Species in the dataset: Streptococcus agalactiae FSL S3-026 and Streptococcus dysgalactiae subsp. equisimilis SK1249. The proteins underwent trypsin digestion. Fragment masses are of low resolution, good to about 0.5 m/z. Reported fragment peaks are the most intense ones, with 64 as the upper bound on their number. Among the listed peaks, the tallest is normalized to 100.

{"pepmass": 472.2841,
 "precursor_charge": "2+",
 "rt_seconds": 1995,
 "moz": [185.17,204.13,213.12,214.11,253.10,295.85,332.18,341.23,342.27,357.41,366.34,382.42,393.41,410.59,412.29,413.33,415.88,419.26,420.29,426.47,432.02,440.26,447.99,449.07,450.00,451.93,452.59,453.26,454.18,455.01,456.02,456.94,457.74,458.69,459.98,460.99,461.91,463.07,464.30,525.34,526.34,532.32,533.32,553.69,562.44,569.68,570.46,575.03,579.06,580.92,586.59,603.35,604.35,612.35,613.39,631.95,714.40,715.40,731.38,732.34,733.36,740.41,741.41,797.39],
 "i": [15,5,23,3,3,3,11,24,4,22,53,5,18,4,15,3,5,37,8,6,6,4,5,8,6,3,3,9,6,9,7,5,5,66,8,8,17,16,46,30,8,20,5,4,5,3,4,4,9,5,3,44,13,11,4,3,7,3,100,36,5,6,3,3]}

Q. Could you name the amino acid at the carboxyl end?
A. K, that is, lysine.

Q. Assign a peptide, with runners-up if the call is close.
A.
- IVQALSQGK | 99%

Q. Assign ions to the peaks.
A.
185.17 a2
204.13 y2
213.12 b2
332.18 y3
341.23 b3
366.34 y7++
412.29 b4
413.33 b4 isotope
419.26 y4
420.29 y4 isotope
525.34 b5
526.34 b5 isotope
532.32 y5
533.32 y5 isotope
603.35 y6
604.35 y6 isotope
612.35 b6
613.39 b6 isotope
714.40 y7-NH3
715.40 y7-NH3 isotope
731.38 y7
732.34 y7 isotope
740.41 b7
741.41 b7 isotope
797.39 b8

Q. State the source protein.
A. 5'-nucleotidase (yhcR, A0A8B4RCY6, Streptococcus agalactiae), residues 303 to 311 (other genes whose proteins hold it: 2).

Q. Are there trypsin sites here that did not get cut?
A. Missed sites: 0.

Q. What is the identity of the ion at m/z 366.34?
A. m/z 366.34 is identified as y7++, representing the last 7 residues (QALSQGK), charge 2+.